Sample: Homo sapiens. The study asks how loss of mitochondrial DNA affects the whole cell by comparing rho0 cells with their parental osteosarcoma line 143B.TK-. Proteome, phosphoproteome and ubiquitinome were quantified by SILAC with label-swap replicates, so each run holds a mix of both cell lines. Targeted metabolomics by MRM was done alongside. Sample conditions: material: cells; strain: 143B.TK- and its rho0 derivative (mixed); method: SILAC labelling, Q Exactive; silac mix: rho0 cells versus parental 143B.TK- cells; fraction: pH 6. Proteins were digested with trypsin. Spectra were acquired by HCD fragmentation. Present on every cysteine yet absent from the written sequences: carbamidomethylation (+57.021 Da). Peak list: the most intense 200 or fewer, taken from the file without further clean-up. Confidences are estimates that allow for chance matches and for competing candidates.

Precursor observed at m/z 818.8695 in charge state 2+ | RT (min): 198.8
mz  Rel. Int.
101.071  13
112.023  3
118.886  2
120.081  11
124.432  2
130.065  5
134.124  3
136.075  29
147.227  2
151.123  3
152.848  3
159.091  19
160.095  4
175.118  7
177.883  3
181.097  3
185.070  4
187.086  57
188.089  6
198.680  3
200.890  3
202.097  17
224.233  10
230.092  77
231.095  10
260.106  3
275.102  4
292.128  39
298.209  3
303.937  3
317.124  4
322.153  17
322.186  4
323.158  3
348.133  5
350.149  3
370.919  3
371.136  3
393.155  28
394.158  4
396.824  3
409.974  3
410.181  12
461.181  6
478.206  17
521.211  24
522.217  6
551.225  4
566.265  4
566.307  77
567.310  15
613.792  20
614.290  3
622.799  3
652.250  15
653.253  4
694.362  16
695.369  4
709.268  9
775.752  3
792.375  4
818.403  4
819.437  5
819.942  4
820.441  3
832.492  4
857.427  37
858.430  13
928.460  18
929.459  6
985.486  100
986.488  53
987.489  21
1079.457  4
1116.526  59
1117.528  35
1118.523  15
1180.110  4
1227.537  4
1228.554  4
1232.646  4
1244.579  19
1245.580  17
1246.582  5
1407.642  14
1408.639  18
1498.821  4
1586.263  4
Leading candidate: [Carbamyl]-WYQMGAYQPFFR (confidence 99%)
PTMs: carbamylation on the N-terminus | Formula: C79H101N19O18S | Cleavages seen: 10 of 11 | Observed mass: 1635.724 Da | Residues the ladder does not order: P9-F10
Ions assigned: 101.071 (Q immonium), 120.081 (F immonium), 136.075 (Y immonium), 159.091 (W immonium), 160.095 (W immonium isotope), 175.118 (y1+), 202.097 (a1+), 230.092 (b1+), 231.095 (b1+ isotope), 260.106 (int(QM)), 292.128 (int(YQ)), 317.124 (int(QMG)), 322.186 (y2+), 393.155 (b2+), 394.158 (b2+ isotope), 521.211 (b3+), 522.217 (b3+ isotope), 566.307 (y4+), 567.310 (y4+ isotope), 622.799 (y10++), 652.250 (b4+), 653.253 (b4+ isotope), 694.362 (y5+), 695.369 (y5+ isotope), 709.268 (b5+), 857.427 (y6+), 858.430 (y6+ isotope), 928.460 (y7+), 929.459 (y7+ isotope), 985.486 (y8+), 986.488 (y8+ isotope), 987.489 (y8+ 2nd isotope), 1116.526 (y9+), 1117.528 (y9+ isotope), 1118.523 (y9+ 2nd isotope), 1244.579 (y10+), 1245.580 (y10+ isotope), 1246.582 (y10+ 2nd isotope), 1407.642 (y11+), 1408.639 (y11+ isotope)